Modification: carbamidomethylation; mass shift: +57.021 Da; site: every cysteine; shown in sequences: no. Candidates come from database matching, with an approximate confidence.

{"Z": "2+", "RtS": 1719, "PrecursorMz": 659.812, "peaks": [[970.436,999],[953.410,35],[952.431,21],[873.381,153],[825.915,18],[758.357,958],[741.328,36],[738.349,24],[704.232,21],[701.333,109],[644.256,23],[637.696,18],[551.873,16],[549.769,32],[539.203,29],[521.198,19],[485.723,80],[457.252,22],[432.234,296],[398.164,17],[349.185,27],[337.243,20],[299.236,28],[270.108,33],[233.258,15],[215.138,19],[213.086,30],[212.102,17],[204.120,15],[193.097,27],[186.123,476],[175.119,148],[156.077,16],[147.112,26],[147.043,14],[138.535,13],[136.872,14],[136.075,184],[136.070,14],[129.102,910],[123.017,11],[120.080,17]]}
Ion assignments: 136.075 = Y immonium; 175.119 = y1; 186.123 = int. GK; 193.097 = a2; 212.102 = int. GPG; 213.086 = int. PD; 270.108 = int. PDG; 349.185 = b3; 432.234 = y3; 485.723 = y9^2; 549.769 = y10^2; 701.333 = y6; 741.328 = y7-NH3; 758.357 = y7; 873.381 = y8; 952.431 = y9-H2O; 953.410 = y9-NH3; 970.436 = y9
Proposed peptide: YGKPDGPGDAWR - very strong, 99%
Modifications: none | Molecular formula: C59H83N17O18 | Monoisotopic mass: 1317.6102 Da | Bond coverage: 7 of 11 | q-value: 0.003 | Protein: Kinesin-like protein KIF1C (KIF1C, O43896) | Residues: 786-797 | Species: Homo sapiens | Cleavage: one end was not made by the enzyme

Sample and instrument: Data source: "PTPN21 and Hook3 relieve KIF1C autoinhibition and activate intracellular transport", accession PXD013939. Source species: Homo sapiens. The sample: material: purified recombinant KIF1C-GFP with PTPN21 FERM domain; treatment: PTPN21 FERM domain; salt: 150 mM NaCl. Protease: trypsin. Acquisition was done on Orbitrap Fusion.